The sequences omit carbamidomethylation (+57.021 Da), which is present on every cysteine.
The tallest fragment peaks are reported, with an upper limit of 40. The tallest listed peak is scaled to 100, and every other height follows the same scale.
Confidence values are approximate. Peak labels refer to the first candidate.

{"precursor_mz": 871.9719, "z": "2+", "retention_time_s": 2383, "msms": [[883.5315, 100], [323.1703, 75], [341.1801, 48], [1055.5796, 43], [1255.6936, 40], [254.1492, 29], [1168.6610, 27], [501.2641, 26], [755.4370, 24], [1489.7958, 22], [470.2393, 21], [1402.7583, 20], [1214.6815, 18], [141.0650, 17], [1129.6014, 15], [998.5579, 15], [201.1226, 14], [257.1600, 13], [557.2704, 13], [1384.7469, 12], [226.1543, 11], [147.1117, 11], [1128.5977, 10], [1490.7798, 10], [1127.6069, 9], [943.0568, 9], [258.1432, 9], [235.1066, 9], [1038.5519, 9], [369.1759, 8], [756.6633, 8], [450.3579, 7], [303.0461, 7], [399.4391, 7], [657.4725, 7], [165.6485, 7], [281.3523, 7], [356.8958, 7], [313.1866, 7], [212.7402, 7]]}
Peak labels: 147.11 y1+ | 501.26 y4+ | 883.53 y7+ | 998.56 y8+ | 1055.58 y9+ | 1168.66 y10+ | 1255.69 y11+ | 1402.76 y12+ | 1489.80 y13+ | 141.07 b2+ | 254.15 b3+ | 341.18 b4+ | 1129.60 b11+ | 257.16 y2-H2O+ | 258.14 y2-NH3+ | 1038.55 y9-NH3+ | 1384.75 y12-H2O+ | 323.17 b4-H2O+ | 470.24 b5-H2O+ | 557.27 b6-H2O+ | 226.15 a3+ | 313.19 a4+ | 201.12 internal LS | 235.11 internal SF
Rank 1: [+26.0157]-GGLSFSLGDIRIPEQK
Posterior probability: 90%
Modified residues: an acetaldehyde adduct on the N-terminus
Monoisotopic mass: 1741.9363 Da
Share of listed intensity explained: 80%
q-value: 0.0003
Protein match: DNA-directed RNA polymerase subunit beta' (rpoC, A5FIJ4)
Organism: Flavobacterium johnsoniae
Order not shown by the fragments: G1-G2, I10-R11, P13-Q15

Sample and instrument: Organism(s): Flavobacterium johnsoniae UW101. Sample details: strain: UW101; material: soluble fraction; extract: SDS-PAGE gel bands, trypsin digest. The peptides come from proteins digested with trypsin. Tandem mass spectra were obtained on Orbitrap Fusion Lumos.